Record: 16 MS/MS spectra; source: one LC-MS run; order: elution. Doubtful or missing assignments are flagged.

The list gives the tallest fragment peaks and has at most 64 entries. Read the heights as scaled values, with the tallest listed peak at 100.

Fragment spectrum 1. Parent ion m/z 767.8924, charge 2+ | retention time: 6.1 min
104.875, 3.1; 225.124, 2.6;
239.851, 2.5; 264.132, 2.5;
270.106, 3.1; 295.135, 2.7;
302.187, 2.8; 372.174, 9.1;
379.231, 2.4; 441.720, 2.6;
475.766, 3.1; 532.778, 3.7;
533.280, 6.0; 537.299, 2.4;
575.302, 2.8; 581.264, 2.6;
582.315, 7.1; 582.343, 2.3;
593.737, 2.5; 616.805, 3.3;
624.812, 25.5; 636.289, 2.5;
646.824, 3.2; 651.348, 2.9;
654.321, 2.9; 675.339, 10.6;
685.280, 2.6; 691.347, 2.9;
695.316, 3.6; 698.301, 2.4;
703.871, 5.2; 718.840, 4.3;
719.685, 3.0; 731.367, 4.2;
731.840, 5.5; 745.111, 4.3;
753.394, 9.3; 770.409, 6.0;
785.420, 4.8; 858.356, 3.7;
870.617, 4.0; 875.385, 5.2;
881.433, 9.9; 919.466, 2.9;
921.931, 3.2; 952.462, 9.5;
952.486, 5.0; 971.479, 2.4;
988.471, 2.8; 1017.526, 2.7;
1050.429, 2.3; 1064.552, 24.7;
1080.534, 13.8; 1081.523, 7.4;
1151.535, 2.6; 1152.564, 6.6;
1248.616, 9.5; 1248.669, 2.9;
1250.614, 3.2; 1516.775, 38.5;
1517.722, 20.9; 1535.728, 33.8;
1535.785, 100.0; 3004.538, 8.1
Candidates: {"ELEVPVHTGPNSQK": "90%"}
Explained intensity: 11%; Protein match: A-kinase anchor protein 12 (Akap12, Q9WTQ5); Measured neutral mass: 1533.770 Da; Order taken from the database: E1-L2, P5-H7, T8-K14
Fragment matches: y7 at 731.37; y10 at 1064.55; y10(2+) at 532.78; y11(2+) at 582.32; y12(2+) at 646.82; b3 at 372.17; b2-H2O at 225.12

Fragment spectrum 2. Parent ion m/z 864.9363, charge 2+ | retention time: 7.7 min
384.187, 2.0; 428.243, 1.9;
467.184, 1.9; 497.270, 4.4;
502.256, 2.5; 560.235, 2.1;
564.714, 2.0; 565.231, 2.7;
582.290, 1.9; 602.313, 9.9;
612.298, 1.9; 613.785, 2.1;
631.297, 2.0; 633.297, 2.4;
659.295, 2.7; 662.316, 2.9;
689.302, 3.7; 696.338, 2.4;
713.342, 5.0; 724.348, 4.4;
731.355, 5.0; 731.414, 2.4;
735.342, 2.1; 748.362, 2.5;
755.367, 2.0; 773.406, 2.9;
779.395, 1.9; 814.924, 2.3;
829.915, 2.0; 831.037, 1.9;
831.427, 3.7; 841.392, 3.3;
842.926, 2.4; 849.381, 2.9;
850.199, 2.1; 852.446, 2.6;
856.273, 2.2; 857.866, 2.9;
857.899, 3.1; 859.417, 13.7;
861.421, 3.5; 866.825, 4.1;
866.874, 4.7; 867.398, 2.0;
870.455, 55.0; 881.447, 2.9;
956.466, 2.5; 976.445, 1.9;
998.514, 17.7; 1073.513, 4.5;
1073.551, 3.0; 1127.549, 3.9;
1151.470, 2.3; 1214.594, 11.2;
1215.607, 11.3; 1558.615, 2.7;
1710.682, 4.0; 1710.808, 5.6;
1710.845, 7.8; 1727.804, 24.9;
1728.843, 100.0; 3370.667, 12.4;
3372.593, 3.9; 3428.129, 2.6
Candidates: {"AVGSSLSEQPPSEELAK": "90%"}
Explained intensity: 35%; Protein match: Signal peptide peptidase-like 2B (Sppl2b, Q3TD49); Measured neutral mass: 1727.858 Da; Order taken from the database: A1-L6, P11-K17
Fragment matches: y7 at 773.41; y8 at 870.46; y9 at 998.51; y10 at 1127.55; y11 at 1214.59; b7 at 602.31; b8 at 731.36; b9 at 859.42; b10 at 956.47; y8-H2O at 852.45; b5-H2O at 384.19; b6-H2O at 497.27; b8-H2O at 713.34; y11 isotope at 1215.61

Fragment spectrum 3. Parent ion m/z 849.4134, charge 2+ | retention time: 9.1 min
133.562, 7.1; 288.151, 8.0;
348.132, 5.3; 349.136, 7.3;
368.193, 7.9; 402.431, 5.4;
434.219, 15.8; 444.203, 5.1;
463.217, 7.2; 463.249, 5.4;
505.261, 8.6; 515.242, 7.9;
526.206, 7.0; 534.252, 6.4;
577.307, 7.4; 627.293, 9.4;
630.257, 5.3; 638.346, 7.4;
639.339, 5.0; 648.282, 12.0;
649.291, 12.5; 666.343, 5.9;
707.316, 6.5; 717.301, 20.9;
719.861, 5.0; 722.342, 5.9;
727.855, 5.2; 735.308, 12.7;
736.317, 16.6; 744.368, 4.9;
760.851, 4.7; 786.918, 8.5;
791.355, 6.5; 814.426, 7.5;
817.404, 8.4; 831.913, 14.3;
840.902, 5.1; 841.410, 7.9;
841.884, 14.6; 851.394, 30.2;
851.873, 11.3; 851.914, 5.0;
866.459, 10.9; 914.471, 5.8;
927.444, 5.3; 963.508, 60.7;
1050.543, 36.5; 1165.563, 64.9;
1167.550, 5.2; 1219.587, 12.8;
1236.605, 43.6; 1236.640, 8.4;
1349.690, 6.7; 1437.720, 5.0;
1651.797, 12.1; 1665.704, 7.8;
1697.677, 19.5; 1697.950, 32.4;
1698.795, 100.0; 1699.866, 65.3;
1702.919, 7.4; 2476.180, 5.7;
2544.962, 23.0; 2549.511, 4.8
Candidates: {"SSSSLADSPEVSQIYK": "90%"}
Explained intensity: 37%; Protein match: Cilia- and flagella-associated protein 251 (Cfap251, E9Q743); Measured neutral mass: 1696.812 Da; Order taken from the database: E10-V11, S12-K16
Fragment matches: y5 at 638.35; y7 at 866.46; y8 at 963.51; y9 at 1050.54; y10 at 1165.56; y11 at 1236.61; y12 at 1349.69; b4 at 349.14; b7 at 648.28; b8 at 735.31; y11-NH3 at 1219.59; y12-H2O(2+) at 666.34; b5-H2O at 444.20; b6-H2O at 515.24; b8-H2O at 717.30; a8 at 707.32; parent-NH3(2+) at 840.90; parent-NH3(2+) isotope at 841.41

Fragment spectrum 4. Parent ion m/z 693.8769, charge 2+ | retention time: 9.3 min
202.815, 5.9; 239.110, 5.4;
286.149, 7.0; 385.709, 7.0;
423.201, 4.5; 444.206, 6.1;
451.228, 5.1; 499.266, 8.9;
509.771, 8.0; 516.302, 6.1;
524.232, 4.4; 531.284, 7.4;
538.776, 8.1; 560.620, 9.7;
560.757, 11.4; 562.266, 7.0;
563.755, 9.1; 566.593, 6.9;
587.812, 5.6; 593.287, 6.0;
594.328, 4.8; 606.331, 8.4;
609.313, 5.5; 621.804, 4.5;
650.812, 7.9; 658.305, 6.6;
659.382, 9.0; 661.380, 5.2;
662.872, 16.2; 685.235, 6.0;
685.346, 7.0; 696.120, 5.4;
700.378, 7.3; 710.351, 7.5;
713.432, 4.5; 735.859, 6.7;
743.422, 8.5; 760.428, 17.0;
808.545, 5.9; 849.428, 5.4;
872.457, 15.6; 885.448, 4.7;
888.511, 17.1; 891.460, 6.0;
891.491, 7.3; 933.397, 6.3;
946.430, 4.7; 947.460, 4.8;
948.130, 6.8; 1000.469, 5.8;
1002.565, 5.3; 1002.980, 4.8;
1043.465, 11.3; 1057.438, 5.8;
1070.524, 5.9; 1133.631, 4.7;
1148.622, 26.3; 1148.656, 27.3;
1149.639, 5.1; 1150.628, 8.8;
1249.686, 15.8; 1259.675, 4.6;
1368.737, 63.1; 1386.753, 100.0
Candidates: {"HTFLQTGLSVAGR": "90%"}
Explained intensity: 26%; Protein match: Profilin-3 (Pfn3, Q9DAD6); Measured neutral mass: 1385.739 Da; Order taken from the database: F3-L4, G7-R13
Fragment matches: y7 at 659.38; y8 at 760.43; y12 at 1249.69; b2 at 239.11; b4 at 499.27; y3-NH3 at 286.15; b5-H2O at 609.31; parent at 1386.75

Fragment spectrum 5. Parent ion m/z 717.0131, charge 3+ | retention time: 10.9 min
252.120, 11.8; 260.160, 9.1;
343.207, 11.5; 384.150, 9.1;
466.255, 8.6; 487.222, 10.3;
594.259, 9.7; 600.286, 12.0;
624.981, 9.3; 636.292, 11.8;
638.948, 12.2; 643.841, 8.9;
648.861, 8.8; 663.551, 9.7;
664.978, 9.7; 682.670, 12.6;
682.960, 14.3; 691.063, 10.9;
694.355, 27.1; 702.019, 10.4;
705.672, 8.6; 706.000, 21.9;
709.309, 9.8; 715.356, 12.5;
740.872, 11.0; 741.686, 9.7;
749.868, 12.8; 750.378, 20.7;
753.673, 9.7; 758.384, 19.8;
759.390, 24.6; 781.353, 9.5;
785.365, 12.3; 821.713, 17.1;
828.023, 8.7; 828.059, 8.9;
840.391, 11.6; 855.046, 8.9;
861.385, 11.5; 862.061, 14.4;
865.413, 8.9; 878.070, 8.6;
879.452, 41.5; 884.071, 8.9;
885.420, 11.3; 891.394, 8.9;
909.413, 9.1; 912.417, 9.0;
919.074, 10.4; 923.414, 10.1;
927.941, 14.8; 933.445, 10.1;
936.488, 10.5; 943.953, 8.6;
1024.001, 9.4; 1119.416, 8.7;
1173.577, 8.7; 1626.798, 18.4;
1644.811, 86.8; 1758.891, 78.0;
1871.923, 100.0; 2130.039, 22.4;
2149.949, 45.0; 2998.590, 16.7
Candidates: {"NYNLEQTLDDHSSSITAIK": "90%"}
Explained intensity: 34%; Protein match: WD repeat-containing protein 62 (Wdr62, Q3U3T8); Measured neutral mass: 2148.017 Da; Order taken from the database: N1-Y2, D9-K19
Fragment matches: y11 at 1173.58; y12(2+) at 643.84; y13(2+) at 694.36; y14(2+) at 758.38; y15 at 1644.81; y16(2+) at 879.45; y17 at 1871.92; y17(2+) at 936.49; y14-NH3(2+) at 749.87; y15-H2O at 1626.80; y17-NH3(2+) at 927.94; b4-H2O at 487.22

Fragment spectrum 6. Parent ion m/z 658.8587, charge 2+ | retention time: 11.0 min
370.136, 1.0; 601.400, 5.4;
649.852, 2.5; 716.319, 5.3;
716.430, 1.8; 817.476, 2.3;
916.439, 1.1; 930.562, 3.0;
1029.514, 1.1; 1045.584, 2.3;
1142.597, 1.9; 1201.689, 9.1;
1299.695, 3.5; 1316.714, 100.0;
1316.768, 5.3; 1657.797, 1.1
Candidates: {"DRDLTDISLLR": "99%"}
Explained intensity: 93%; Protein match: Leucine-rich repeat-containing protein 23 (Lrrc23, O35125); Measured neutral mass: 1315.703 Da; Order taken from the database: I7-S8
Fragment matches: y5 at 601.40; y6 at 716.43; y7 at 817.48; y8 at 930.56; y9 at 1045.58; y10 at 1201.69; b6 at 716.32; b8 at 916.44; b9 at 1029.51; b10 at 1142.60; b3-NH3 at 370.14; parent-H2O(2+) at 649.85; parent at 1316.71

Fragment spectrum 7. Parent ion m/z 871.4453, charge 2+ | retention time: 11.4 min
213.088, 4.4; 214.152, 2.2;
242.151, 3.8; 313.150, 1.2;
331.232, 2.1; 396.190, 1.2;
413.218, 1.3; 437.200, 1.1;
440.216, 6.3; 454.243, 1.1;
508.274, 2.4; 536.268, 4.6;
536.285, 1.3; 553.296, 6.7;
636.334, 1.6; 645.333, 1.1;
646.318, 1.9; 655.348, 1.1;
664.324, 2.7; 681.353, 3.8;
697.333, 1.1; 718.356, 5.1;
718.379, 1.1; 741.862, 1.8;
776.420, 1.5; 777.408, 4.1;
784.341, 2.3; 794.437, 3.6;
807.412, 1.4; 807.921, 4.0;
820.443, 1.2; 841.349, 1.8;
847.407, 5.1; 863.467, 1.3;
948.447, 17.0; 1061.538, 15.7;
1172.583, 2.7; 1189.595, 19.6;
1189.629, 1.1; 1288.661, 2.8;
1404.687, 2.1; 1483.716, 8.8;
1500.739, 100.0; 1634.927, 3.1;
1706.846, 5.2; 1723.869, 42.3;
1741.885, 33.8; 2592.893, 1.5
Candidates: {"QLPDVQLTEEEEAIK": "99%"}
Explained intensity: 74%; Protein match: Adenylate kinase 9 (Ak9, G3UYQ4); Measured neutral mass: 1740.876 Da; Order taken from the database: P3-D4, A13-K15
Fragment matches: y3 at 331.23; y6 at 718.36; y7 at 847.41; y8 at 948.45; y9 at 1061.54; y10 at 1189.60; y11 at 1288.66; y13 at 1500.74; y14(2+) at 807.41; b2 at 242.15; b5 at 553.30; b6 at 681.35; b7 at 794.44; y10-NH3 at 1172.58; y13-NH3 at 1483.72; y13-H2O(2+) at 741.86; b4-NH3 at 437.20; b5-NH3 at 536.27; b6-NH3 at 664.32; b7-H2O at 776.42; b7-NH3 at 777.41; a2 at 214.15; parent at 1741.89; int PD at 213.09

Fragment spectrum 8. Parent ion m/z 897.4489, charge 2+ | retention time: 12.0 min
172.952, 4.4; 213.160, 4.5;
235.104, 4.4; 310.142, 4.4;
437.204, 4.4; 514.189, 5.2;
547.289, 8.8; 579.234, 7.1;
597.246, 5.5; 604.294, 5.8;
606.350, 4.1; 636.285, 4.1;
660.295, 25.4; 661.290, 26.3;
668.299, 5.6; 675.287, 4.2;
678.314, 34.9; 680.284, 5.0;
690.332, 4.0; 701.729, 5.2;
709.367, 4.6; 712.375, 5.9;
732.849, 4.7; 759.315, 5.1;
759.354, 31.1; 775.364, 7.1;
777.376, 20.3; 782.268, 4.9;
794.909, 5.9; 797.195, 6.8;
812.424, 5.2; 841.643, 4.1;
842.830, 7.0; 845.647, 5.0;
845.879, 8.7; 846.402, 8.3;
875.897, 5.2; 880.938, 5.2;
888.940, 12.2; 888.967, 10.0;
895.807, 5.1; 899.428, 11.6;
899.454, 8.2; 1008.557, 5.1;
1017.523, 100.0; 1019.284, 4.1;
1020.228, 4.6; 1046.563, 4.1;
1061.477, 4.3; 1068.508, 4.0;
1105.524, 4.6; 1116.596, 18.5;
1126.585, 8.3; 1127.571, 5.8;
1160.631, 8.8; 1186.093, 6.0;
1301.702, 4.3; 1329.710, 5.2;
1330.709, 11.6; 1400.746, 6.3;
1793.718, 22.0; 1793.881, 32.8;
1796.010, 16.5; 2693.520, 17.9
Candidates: {"ETYANVVPEDGYLPVK": "90%"}
Explained intensity: 44%; Protein match: Tudor domain-containing protein 1 (Tdrd1, Q99MV1); Measured neutral mass: 1792.883 Da; Order taken from the database: E1-Y3, P8-K16
Fragment matches: y9 at 1017.52; y10 at 1116.60; y12 at 1329.71; y13 at 1400.75; b5 at 579.23; b6 at 678.31; b7 at 777.38; b6-H2O at 660.30; b6-NH3 at 661.29; b7-H2O at 759.35; parent-NH3(2+) at 888.94

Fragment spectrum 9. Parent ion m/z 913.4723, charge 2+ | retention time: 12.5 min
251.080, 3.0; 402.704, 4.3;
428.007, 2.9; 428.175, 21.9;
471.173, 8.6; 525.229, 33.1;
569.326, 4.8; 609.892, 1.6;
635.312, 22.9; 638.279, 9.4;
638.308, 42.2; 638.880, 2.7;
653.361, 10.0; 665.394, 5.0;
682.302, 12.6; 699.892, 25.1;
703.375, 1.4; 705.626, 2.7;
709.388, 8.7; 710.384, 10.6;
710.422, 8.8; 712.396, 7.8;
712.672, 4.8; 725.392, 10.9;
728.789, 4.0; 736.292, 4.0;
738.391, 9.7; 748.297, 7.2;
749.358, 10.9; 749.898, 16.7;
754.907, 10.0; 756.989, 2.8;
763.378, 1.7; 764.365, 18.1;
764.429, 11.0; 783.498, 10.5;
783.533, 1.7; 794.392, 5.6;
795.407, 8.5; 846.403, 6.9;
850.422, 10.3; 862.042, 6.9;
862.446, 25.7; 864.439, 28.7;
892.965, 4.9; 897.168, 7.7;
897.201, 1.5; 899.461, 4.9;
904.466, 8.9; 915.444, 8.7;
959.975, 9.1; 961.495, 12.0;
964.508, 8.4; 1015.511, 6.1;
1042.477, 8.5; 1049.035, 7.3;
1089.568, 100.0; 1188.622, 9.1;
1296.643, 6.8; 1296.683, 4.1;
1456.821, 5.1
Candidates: {"[Gln->pyro-Glu]-QTSAGPLVGAVVQGTNSTR": "99%"}
Explained intensity: 49%; Protein match: Glycerol kinase 2 (Gk2, Q9WU65); Measured neutral mass: 1824.930 Da; Order taken from the database: Q1-G5, G14-R19
Fragment matches: y6 at 635.31; y7 at 763.38; y8 at 862.45; y9 at 961.50; y11 at 1089.57; y12 at 1188.62; y14(2+) at 699.89; b5 at 428.18; b6 at 525.23; b7 at 638.31; b9 at 794.39; b11 at 964.51; y10-NH3 at 1015.51; y16-H2O(2+) at 754.91; parent-H2O(2+) at 904.47

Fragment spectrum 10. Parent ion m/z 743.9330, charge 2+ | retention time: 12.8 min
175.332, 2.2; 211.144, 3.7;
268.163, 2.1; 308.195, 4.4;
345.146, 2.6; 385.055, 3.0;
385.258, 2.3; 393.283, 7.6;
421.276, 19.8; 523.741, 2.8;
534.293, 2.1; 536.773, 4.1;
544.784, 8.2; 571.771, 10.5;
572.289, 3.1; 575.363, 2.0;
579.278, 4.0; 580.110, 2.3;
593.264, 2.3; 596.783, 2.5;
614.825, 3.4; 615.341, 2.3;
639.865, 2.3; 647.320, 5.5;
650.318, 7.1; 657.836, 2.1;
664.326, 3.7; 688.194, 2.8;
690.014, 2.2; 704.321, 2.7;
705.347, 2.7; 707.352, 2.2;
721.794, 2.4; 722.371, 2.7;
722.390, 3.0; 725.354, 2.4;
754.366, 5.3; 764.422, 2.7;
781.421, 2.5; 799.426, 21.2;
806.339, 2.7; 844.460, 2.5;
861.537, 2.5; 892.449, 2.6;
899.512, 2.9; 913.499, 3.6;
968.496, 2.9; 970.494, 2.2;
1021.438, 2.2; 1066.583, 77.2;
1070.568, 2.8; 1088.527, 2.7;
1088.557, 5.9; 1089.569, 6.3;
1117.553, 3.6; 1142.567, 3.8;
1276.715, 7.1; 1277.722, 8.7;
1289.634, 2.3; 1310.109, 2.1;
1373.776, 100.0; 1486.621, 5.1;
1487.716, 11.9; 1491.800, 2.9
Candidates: {"LPPIPAVPTSEPLR": "90%"}
Explained intensity: 58%; Protein match: Sperm-associated antigen 1 (Spag1, Q80ZX8); Measured neutral mass: 1485.851 Da; Order taken from the database: P5-V7, P8-E11, P12-R14
Fragment matches: y3 at 385.26; y7 at 799.43; y10 at 1066.58; y12 at 1276.72; y13 at 1373.78; b2 at 211.14; b3 at 308.20; b4 at 421.28; y7-H2O at 781.42; a4 at 393.28; int PAV at 268.16; y12 isotope at 1277.72

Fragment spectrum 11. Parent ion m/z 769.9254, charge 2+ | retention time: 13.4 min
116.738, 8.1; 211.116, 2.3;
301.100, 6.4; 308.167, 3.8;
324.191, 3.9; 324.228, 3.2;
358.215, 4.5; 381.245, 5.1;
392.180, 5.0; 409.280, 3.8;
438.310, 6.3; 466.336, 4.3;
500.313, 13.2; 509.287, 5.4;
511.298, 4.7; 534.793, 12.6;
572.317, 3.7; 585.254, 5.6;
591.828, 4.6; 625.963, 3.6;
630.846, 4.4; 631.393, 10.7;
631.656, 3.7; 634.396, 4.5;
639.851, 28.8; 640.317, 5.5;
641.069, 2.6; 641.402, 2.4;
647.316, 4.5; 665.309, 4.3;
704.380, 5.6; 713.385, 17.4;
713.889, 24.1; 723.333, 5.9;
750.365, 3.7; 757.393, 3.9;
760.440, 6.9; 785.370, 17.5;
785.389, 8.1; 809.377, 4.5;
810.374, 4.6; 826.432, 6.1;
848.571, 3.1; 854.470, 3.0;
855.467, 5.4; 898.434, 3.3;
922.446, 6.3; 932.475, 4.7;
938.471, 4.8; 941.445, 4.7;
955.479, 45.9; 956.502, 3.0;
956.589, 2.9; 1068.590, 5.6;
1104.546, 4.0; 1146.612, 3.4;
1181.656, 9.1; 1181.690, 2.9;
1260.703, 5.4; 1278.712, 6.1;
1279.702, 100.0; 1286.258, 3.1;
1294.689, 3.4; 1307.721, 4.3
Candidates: {"IFPLLGLHEDGLSK": "99%"}
Explained intensity: 40%; Protein match: Conserved oligomeric Golgi complex subunit 4 (Cog4, Q8R1U1); Measured neutral mass: 1537.836 Da; Order taken from the database: H8-K14
Fragment matches: y7 at 785.37; y9 at 955.48; y10 at 1068.59; y10(2+) at 534.79; y11 at 1181.66; y12 at 1278.71; y12(2+) at 639.85; y13(2+) at 713.39; b3 at 358.22; b6 at 641.40; y9-NH3 at 938.47; y12-H2O at 1260.70; y12-H2O(2+) at 630.85; y13-H2O(2+) at 704.38; int PLL at 324.23; int PLLGLH at 631.39; y13(2+) isotope at 713.89

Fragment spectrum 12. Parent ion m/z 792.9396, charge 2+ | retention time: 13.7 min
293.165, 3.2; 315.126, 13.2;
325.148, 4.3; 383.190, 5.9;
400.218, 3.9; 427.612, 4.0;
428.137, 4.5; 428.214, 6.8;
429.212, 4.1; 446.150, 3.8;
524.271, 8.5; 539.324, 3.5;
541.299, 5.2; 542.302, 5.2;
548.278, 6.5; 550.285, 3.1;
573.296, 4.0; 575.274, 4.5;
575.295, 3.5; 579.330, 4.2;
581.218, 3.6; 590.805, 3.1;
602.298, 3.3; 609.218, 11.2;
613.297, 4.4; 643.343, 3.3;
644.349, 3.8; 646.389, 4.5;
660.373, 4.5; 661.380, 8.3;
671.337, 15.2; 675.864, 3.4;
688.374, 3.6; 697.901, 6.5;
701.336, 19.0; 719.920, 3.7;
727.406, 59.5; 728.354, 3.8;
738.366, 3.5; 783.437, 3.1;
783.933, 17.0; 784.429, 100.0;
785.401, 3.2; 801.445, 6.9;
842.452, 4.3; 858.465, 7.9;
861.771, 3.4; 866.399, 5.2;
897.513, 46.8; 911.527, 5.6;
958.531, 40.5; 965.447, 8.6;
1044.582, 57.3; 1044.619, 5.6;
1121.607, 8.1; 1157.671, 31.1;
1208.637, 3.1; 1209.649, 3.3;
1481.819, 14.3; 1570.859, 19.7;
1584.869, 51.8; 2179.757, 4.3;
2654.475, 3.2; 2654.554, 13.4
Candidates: {"QEGIIFIGPPSSAIR": "90%"}
Explained intensity: 63%; Protein match: Methylcrotonoyl-CoA carboxylase subunit alpha, mitochondrial (Mccc1, Q99MR8); Measured neutral mass: 1583.865 Da; Order taken from the database: Q1-G3, P9-R15
Fragment matches: y7 at 727.41; y8 at 784.43; y9 at 897.51; y10 at 1044.58; y11 at 1157.67; y11(2+) at 579.33; b3 at 315.13; b4 at 428.21; b5 at 541.30; b6 at 688.37; b7 at 801.45; b8 at 858.47; y14-H2O(2+) at 719.92; b5-NH3 at 524.27; b6-NH3 at 671.34; b7-H2O at 783.44; b11-H2O at 1121.61; b12-H2O at 1208.64; a4 at 400.22; a6 at 660.37; parent-H2O(2+) at 783.93; parent at 1584.87; b12-H2O isotope at 1209.65

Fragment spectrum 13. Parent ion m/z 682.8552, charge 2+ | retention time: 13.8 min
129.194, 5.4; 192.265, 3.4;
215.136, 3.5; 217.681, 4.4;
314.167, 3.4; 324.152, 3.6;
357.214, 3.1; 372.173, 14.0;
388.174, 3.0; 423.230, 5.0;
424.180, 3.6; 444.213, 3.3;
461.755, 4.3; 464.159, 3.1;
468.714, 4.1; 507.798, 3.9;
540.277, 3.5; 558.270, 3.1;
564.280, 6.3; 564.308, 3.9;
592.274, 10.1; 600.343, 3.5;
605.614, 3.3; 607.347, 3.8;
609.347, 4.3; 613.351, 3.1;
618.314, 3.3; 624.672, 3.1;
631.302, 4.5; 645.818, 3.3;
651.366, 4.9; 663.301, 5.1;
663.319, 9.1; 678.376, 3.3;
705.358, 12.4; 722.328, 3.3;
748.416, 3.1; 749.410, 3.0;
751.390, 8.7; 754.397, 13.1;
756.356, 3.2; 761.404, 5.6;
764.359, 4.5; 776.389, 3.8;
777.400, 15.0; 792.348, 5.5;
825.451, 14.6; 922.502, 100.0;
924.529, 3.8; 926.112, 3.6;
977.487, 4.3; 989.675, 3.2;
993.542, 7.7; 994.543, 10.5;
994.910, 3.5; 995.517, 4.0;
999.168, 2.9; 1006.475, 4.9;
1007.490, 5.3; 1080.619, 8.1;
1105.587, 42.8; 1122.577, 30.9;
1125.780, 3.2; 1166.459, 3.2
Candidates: {"LEEAPAFFELAK": "90%"}
Explained intensity: 42%; Protein match: Tetratricopeptide repeat protein 21A (Ttc21a, Q8C0S4); Measured neutral mass: 1363.696 Da; Order taken from the database: L1-E2, A6-F7, F8-K12
Fragment matches: y5 at 607.35; y7 at 825.45; y8 at 922.50; y8(2+) at 461.76; y9 at 993.54; y10 at 1122.58; b3 at 372.17; b5 at 540.28; a2 at 215.14; int PAFFE at 592.27; int PAFFEL at 705.36

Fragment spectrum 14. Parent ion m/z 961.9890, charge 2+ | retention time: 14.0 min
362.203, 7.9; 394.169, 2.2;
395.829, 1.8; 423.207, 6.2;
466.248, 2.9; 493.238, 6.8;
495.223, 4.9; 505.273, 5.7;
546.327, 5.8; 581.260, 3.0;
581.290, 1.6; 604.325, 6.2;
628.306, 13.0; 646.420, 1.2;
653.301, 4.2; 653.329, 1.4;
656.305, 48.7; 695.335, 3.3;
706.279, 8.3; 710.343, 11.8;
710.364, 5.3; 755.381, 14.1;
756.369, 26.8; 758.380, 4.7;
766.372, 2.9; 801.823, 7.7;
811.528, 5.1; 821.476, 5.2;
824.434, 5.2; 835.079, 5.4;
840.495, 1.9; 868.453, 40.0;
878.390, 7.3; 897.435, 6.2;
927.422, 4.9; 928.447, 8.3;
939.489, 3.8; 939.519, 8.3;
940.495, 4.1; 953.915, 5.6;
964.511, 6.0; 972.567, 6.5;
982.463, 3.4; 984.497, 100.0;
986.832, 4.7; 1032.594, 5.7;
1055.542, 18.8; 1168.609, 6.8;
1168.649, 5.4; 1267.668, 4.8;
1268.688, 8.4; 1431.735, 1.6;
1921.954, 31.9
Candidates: {"AGRASQPSLAGPGPQTSGQR": "60%"}
Measured neutral mass: 1921.963 Da
Fragment matches: y10 at 984.50; y11 at 1055.54; y12 at 1168.61; b8 at 755.38; b9 at 868.45; b10 at 939.49; y7-NH3 at 756.37; b10 isotope at 940.50

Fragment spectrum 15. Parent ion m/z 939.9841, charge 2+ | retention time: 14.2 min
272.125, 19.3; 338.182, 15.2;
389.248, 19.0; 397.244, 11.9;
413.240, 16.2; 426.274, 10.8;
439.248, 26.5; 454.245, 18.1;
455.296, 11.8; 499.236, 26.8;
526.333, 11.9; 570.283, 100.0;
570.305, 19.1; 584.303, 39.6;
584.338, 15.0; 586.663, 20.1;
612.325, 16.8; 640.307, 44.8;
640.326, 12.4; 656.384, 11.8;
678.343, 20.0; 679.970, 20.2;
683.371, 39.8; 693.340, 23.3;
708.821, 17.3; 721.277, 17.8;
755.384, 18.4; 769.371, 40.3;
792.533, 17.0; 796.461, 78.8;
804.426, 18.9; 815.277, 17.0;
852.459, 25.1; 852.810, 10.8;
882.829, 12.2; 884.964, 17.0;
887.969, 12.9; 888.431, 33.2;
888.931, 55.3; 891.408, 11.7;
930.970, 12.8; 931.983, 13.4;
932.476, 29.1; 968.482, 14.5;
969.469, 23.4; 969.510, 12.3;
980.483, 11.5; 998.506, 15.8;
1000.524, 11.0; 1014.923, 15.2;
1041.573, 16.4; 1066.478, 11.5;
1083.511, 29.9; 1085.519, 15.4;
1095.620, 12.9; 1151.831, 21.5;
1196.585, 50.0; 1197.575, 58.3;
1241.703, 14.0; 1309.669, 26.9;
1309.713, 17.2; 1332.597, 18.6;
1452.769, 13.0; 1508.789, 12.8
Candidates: {"AEAVGAALLDSLQSSQYR": "99%"}
Explained intensity: 35%; Protein match: Sphingomyelin phosphodiesterase 5 (Smpd5, D6MZJ6); Measured neutral mass: 1877.954 Da; Order taken from the database: A1-A3, G5-A7, L12-Q13, S14-Q16, Y17-R18
Fragment matches: y2 at 338.18; y5 at 640.31; y8 at 968.48; y9 at 1083.51; y10 at 1196.59; y11 at 1309.67; y14 at 1508.79; y15(2+) at 804.43; b3 at 272.13; b7 at 570.28; b8 at 683.37; b9 at 796.46; b11 at 998.51; y9-NH3 at 1066.48; parent-H2O(2+) at 930.97; int ALLD at 413.24

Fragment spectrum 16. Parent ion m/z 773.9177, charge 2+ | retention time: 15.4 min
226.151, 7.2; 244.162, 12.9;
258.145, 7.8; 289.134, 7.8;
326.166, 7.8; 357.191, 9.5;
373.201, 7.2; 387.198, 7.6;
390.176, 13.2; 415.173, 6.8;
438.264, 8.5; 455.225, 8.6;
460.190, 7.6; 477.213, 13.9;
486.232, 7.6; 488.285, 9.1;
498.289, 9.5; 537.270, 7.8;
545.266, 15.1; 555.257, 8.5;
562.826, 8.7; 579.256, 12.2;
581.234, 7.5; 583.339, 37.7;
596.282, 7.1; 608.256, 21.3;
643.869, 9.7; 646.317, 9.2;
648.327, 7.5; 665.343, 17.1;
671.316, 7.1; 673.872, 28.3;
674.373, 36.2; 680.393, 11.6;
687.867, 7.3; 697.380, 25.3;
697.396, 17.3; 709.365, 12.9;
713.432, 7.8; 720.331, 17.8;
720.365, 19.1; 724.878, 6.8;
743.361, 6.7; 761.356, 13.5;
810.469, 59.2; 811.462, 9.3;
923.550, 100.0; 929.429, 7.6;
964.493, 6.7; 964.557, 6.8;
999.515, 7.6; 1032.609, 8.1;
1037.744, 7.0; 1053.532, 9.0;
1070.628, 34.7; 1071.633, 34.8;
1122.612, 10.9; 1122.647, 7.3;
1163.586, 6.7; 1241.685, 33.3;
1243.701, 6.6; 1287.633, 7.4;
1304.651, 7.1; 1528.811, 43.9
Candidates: {"FSAGNFLINPLEPK": "99%"}
Explained intensity: 43%; Protein match: SRSF protein kinase 1 (Srpk1, O70551); Measured neutral mass: 1545.821 Da; Order taken from the database: F1-A3, G4-N5, P10-L11, P13-K14
Fragment matches: y2 at 244.16; y3 at 373.20; y5 at 583.34; y6 at 697.38; y7 at 810.47; y8 at 923.55; y9 at 1070.63; y11 at 1241.69; b5 at 477.21; b9 at 964.49; b5-NH3 at 460.19; b7-NH3 at 720.33; int AGNF at 390.18; int NFLI at 488.29; y9 isotope at 1071.63

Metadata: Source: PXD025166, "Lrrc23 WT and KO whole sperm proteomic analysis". The sample was obtained from Mus musculus. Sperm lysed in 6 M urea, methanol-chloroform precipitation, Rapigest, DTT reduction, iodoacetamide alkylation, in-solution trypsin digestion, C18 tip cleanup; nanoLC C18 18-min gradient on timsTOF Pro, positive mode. Sample details: material: sperm; genotype: wild type; extract: urea lysate, trypsin digest. The peptides result from digestion with trypsin. Instrument: timsTOF Pro.